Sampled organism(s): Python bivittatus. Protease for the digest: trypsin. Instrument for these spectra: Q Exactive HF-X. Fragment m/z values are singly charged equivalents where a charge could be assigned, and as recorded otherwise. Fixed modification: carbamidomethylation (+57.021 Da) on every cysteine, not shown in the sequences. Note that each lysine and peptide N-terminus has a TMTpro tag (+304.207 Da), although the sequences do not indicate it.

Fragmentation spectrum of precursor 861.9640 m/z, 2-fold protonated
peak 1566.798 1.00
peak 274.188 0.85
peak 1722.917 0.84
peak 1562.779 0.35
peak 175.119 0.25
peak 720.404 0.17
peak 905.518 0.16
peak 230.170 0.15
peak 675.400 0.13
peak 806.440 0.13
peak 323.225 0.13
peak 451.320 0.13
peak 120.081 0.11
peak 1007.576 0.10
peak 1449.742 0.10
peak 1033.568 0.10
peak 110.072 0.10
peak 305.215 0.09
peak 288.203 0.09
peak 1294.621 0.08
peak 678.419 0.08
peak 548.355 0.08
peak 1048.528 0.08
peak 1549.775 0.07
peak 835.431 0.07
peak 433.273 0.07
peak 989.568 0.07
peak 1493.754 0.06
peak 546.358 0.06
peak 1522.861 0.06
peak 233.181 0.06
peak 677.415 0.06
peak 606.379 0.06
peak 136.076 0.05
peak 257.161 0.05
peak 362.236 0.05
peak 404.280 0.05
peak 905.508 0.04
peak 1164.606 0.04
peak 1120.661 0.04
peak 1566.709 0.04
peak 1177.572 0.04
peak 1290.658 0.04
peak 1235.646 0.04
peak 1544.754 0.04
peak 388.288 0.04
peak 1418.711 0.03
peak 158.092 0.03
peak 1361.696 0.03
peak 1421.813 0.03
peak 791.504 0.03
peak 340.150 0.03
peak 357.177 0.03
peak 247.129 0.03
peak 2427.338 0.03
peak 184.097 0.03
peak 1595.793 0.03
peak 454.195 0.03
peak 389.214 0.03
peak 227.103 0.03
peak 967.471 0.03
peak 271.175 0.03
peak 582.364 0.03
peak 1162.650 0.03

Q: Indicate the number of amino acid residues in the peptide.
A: It contains 13 residues.

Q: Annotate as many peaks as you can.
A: y1 +R (175.119), y2 +V (274.188), y3 +D (389.214), y9 (1048.528), y10 +E (1177.572), y11 +L (1290.658), y12 +A (1361.696), b1 +G (362.236), b2 +A (433.273), b3 +L (546.358), b4 +E (675.400), b5 +M (806.440), b6 +V (905.508), b7 +Q (1033.568), b8 +M (1164.606), b9 +A (1235.646), b11 +VD (1449.742), y1-NH3 (158.092), y2-NH3 (257.161), p (1722.917), tag ion (305.215)

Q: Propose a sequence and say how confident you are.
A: GALEMVQMAVDVR (0.99)